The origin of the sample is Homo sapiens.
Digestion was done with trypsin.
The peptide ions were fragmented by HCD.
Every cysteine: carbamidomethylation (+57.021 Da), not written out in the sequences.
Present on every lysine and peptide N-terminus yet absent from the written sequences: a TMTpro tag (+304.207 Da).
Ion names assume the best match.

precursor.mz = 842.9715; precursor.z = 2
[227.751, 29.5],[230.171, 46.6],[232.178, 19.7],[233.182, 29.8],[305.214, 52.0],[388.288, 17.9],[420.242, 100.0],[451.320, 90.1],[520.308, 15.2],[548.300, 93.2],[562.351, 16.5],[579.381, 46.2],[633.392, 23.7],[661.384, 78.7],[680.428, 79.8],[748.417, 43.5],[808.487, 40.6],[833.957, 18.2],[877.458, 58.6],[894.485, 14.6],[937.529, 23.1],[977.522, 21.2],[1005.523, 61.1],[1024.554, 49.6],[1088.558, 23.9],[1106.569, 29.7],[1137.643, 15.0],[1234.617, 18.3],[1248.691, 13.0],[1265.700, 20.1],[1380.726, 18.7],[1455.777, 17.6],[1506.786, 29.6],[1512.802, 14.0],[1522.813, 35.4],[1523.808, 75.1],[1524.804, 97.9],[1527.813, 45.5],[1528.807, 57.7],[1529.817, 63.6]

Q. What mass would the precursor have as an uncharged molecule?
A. Using (m/z − 1.00728) × 2, the mass is 1683.928 Da.

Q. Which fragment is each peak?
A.
y1: 451.32
y2: 579.38
y3: 680.43
y4: 808.49
y5: 937.53
y6: 1024.55
y7: 1137.64
y8: 1265.70
b1: 420.24
b2: 548.30
b3: 661.38
b4: 748.42
b5: 877.46
b6: 1005.52
b7: 1106.57
b8: 1234.62
y2-NH3: 562.35
y8-NH3: 1248.69
b7-H2O: 1088.56
a2: 520.31
a3: 633.39
a6: 977.52
p-H2O^2+: 833.96
cleaved tag: 305.21

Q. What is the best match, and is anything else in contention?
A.
- DQLSEQTQK | secure

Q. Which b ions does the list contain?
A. b1, b2, b3, b4, b5, b6, b7 and b8.

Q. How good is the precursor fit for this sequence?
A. With a calculated m/z of 842.9717, the error comes to -0.2 ppm.

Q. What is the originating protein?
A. Uveal autoantigen with coiled-coil domains and ankyrin repeats (UACA, Q9BZF9), residues 1007 to 1015.

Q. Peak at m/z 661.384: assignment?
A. m/z 661.384 is identified as b3, representing the first 3 residues (DQL), charge 1+.